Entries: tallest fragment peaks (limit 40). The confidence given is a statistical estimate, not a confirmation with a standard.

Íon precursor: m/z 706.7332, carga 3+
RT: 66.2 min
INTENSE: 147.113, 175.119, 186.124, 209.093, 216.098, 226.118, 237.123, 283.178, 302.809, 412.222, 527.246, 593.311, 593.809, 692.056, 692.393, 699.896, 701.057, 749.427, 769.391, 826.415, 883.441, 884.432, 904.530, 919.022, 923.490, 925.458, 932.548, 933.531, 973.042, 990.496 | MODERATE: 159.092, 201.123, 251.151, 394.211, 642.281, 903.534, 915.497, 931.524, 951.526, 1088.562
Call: TYTVRVPTIFPLRGVNER
Estimated confidence: 0.60
Measured neutral mass: 2117.178 Da
Labelled peaks: y1 at 175.119; y12++ at 699.896; y13++ at 749.427; y8-NH3 at 923.490; y16-NH3++ at 919.022; a2 at 237.123; prec-NH3+++ at 701.057

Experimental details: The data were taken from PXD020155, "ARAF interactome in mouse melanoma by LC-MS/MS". Sample from Mus musculus. Recorded for this sample: strain: NRAS-mutated mouse melanoma cells; material: cultured melanoma cells; medium: HAM F-12 with 10% fetal bovine serum; extract: anti-ARAF immunoprecipitation, on-bead tryptic digest. Cleavage enzyme: trypsin. Fragmentation: HCD; instrument: Q Exactive HF-X.